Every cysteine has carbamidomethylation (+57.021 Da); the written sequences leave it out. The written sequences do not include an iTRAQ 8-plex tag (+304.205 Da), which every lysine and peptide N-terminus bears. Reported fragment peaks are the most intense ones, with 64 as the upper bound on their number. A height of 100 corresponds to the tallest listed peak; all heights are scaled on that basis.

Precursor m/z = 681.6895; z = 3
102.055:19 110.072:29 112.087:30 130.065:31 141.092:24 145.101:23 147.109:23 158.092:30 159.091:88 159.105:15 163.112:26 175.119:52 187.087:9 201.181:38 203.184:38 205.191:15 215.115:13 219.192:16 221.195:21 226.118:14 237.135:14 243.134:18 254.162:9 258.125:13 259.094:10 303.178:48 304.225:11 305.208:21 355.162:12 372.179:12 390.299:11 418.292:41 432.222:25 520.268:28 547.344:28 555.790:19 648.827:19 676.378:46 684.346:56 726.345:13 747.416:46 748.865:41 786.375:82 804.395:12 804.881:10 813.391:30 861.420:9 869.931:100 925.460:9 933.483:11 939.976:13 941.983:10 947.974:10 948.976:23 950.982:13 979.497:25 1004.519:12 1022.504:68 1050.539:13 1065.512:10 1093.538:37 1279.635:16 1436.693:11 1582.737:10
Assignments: y_1 +R 175.119, y_3 +AG 303.178, y_4 +E 432.222, y_7 +PQE 786.375, y_9++ +PR 520.268, y_10++ +A 555.790, y_11++ +W 648.827, y_12++ +A 684.346, y_13++ +E 748.865, y_14++ +E 813.391, b_1 +L 418.292, b_2 +E 547.344, b_3 +E 676.378, b_4 +A 747.416, b_5 +W 933.483, b_6 +A 1004.519, y_1-NH3 158.092, y_2-NH3 215.115, y_8-NH3 925.460, y_9-NH3 1022.504, y_10-NH3 1093.538, y_11-NH3 1279.635, y_14-H2O++ 804.395, y_14-NH3++ 804.881, a_1 390.299, internal PQ 226.118, internal PR 254.162, internal AW 258.125, internal EE 259.094, internal PQE 355.162, imm E 102.055, imm R-NH3 112.087, imm W 159.091
ID: LEEAWAPRPQEEAGR
Est. probability: 0.99
Explained intensity: 60%
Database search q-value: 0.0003
Measured neutral mass: 2042.047 Da
Order not fixed by the main ion series: P7-R8, P9-E11, A13-G14

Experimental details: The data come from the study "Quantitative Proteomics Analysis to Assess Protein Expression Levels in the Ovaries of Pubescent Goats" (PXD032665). The sample derives from Capra hircus. Experimental condition: strain: Anhui white goat; material: ovary; itraq mix: prepubertal and pubertal ovaries. Digestion of the proteins employed trypsin. The peptides were measured on Q Exactive HF.